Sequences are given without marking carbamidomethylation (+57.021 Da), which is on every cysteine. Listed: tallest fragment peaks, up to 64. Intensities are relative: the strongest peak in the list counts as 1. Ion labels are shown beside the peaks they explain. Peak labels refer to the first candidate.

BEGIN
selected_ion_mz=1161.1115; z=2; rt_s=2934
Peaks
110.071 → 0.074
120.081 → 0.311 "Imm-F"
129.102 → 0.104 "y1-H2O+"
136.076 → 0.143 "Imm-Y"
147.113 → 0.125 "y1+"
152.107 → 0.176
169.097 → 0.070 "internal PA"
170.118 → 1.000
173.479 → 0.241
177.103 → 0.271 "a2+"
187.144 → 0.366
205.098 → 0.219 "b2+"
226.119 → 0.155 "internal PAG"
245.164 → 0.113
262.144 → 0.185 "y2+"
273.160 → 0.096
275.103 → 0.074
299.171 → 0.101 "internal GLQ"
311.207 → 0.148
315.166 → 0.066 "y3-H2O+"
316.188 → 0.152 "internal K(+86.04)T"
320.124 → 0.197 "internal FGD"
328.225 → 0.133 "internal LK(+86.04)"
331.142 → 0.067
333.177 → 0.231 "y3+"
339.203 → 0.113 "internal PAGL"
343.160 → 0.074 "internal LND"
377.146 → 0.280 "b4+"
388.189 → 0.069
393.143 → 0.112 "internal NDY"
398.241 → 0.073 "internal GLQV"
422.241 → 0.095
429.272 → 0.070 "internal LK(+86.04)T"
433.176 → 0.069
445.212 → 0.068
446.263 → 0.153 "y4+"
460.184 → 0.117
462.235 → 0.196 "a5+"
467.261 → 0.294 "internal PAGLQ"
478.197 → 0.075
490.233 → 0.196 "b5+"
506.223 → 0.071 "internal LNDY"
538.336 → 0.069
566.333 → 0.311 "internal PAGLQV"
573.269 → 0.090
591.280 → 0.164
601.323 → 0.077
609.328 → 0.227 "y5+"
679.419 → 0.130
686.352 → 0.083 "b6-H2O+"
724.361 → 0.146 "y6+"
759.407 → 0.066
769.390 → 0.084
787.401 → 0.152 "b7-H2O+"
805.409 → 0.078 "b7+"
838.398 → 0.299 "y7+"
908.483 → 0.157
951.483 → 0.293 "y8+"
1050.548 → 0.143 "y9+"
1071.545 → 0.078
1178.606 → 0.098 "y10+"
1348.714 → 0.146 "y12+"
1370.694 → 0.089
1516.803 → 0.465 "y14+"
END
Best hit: GFGDLK(+86.04)TPAGLQVLNDYLADK (90%)
PTMs: hydroxyisobutyrylation on K6; Formula: C105H165N25O34; Precursor mass error: +5.8 ppm; Explained intensity: 63%; Bond coverage: 15 of 20; Measured neutral mass: 2320.208 Da

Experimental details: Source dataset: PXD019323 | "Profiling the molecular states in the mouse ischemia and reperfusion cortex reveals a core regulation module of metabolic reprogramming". The sample was obtained from Mus musculus. Enzyme used for proteolysis: trypsin. Fragment spectra were generated by HCD and measured on Q Exactive Plus.